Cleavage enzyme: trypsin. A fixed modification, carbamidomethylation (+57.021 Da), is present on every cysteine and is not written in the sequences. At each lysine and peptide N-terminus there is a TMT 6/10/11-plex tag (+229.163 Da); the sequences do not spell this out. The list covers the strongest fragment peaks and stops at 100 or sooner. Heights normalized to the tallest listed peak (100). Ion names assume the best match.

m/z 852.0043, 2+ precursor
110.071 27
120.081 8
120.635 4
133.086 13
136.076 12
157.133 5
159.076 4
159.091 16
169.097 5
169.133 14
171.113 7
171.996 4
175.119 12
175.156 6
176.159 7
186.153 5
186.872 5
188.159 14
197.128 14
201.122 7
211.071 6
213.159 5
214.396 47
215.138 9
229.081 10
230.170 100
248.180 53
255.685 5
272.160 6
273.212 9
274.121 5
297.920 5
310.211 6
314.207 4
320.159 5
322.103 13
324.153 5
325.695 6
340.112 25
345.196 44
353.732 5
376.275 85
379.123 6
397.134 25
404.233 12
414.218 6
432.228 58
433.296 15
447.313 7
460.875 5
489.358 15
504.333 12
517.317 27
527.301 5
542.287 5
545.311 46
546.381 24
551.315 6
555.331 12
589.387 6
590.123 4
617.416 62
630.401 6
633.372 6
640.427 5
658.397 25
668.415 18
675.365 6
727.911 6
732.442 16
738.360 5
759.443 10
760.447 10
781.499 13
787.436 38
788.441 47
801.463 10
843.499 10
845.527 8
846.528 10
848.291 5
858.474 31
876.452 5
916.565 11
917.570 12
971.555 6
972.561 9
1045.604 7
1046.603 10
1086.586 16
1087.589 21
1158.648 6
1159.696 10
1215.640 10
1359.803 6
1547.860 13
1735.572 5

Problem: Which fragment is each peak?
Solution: 376.275 y1 | 489.358 y2 | 546.381 y3 | 617.416 y4 | 732.442 y5 | 845.527 y6 | 916.565 y7 | 1045.604 y8 | 345.196 b1 | 432.228 b2 | 545.311 b3 | 658.397 b4 | 787.436 b5 | 858.474 b6 | 971.555 b7 | 1086.586 b8 | 414.218 b2-H2O | 527.301 b3-H2O | 404.233 a2 | 517.317 a3 | 630.401 a4 | 759.443 a5 | 314.207 internal SIL | 230.170 whole tag | 917.570 y7 iso1 | 1087.589 b8 iso1

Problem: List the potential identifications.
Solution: DSILEAIDAGIK 99%

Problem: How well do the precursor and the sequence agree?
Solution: Taking 852.0032 as the calculated m/z, the error equals +1.3 ppm.

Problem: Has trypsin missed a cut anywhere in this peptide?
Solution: Missed cleavages: none.

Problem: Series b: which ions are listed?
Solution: b1, b2, b3, b4, b5, b6, b7 and b8.